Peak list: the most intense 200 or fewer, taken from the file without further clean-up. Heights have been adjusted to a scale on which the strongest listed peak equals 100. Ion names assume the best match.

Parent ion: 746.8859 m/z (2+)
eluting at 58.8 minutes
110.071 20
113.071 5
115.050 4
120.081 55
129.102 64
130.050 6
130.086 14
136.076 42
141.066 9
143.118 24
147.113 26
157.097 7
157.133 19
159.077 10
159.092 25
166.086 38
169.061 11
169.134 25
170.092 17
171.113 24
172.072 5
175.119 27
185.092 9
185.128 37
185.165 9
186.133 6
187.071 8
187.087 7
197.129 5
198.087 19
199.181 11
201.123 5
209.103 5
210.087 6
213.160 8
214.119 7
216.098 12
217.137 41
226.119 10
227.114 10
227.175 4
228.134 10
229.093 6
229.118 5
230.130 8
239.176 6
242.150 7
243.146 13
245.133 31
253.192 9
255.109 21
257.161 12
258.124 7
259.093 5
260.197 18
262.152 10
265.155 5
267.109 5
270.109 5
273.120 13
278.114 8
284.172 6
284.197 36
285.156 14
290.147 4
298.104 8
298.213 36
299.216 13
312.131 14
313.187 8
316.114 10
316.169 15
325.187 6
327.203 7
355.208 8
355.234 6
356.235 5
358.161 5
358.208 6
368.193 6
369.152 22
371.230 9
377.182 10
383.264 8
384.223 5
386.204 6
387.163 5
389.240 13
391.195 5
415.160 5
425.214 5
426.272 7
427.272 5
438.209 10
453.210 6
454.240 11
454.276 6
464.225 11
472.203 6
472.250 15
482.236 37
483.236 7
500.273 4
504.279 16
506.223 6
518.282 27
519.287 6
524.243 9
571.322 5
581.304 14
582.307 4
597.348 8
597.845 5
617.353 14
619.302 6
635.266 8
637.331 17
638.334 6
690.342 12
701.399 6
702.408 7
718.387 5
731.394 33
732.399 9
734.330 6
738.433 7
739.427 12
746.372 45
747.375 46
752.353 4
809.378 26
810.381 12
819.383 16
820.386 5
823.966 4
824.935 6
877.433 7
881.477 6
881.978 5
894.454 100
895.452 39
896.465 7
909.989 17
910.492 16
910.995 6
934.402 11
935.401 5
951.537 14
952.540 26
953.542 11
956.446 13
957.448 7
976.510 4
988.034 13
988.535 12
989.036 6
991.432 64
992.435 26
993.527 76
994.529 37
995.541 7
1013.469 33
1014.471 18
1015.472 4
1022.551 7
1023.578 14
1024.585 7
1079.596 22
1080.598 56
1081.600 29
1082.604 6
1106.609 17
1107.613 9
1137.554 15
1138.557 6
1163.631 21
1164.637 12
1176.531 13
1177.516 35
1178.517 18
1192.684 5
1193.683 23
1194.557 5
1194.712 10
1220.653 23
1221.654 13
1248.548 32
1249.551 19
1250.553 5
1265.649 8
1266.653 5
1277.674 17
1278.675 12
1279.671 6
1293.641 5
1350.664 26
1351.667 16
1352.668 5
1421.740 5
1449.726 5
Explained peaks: y1 at 147.113; y2 at 260.197; y3 at 389.240; y4 at 518.282; y5 at 617.353; y6 at 731.394; y7 at 894.454; y8 at 993.527; y9 at 1106.609; y10 at 1163.631; y11 at 1220.653; y12 at 1277.674; b2 at 115.050; b3 at 216.098; b4 at 273.120; b6 at 387.163; y1-H2O at 129.102; y1-NH3 at 130.086; y3-H2O at 371.230; y4-H2O at 500.273; y7-NH3 at 877.433; b3-H2O at 198.087; b4-H2O at 255.109; b5-H2O at 312.131; b6-H2O at 369.152; b7-H2O at 482.236; b8-H2O at 581.304; internal-GGG at 172.072; internal-GGL at 228.134; internal-GGGL at 285.156; internal-GGLV at 327.203; internal-VEE at 358.161; internal-VYN at 377.182; internal-NVEE at 472.203; internal-YNVE at 506.223; immonium Y at 136.076; b7-H2O M+1 at 483.236; y4 M+1 at 519.287; b8-H2O M+1 at 582.307; y6 M+1 at 732.399; y7 M+1 at 895.452; y8 M+1 at 994.529; y9 M+1 at 1107.613; y10 M+1 at 1164.637; y11 M+1 at 1221.654; y12 M+1 at 1278.675; y12 M+2 at 1279.671
Potential peptides:
- GGTGGGLVYNVEELK, confident, 99%
Chemical formula: C65H105N17O23
Error: +0.2 ppm
Cleavage: one end was not made by the enzyme
Residues the ladder does not order: none

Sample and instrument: The protein sample was treated with trypsin for digestion. Spectra from Orbitrap Exploris 480, fragmentation method HCD.